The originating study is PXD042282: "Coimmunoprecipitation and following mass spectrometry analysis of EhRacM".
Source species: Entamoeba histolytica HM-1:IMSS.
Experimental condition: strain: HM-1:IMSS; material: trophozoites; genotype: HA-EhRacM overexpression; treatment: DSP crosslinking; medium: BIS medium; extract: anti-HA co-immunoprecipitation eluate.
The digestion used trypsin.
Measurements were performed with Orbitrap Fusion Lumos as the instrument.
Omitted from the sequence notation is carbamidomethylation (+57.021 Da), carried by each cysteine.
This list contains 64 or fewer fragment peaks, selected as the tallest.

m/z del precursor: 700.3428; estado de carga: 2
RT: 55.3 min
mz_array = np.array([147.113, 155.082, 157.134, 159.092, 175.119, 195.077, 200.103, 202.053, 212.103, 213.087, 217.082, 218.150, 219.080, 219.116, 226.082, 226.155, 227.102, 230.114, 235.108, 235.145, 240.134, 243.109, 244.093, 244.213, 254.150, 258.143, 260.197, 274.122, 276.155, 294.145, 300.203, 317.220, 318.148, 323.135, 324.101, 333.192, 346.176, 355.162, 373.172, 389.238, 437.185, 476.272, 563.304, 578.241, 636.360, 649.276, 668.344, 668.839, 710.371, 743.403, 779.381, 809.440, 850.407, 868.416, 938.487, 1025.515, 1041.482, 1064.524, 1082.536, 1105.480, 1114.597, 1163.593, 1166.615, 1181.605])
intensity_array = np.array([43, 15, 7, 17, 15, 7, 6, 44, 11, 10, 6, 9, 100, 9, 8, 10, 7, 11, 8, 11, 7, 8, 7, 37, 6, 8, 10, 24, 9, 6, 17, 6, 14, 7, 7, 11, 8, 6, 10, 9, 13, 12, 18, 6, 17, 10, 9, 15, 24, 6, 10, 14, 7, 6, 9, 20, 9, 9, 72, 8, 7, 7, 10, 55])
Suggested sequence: AM(ox)VGSEVFSSEIK (confidence 99%)
Modifications: oxidation on M2
Molecular formula: C60H98N14O22S
Calculated monoisotopic mass: 1398.6701 Da
Share of listed intensity explained: 50%
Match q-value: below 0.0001
Measured neutral mass: 1398.671 Da
What each peak is: 219.080 b2, 1082.536 y10, 1181.605 y11, 147.113 y1, 710.371 y6, 1025.515 y9, 563.304 y5, 155.082 b2-CH4SO, 318.148 b3, 809.440 y7, 476.272 y4, 260.197 y2, 373.172 VGSE internal, 1064.524 y10-H2O, 938.487 y8, 389.238 y3, 668.344 parent-CH4SO(2+), 235.108 FS internal, 1163.593 y11-H2O, 254.150 b3-CH4SO, 217.082 SE internal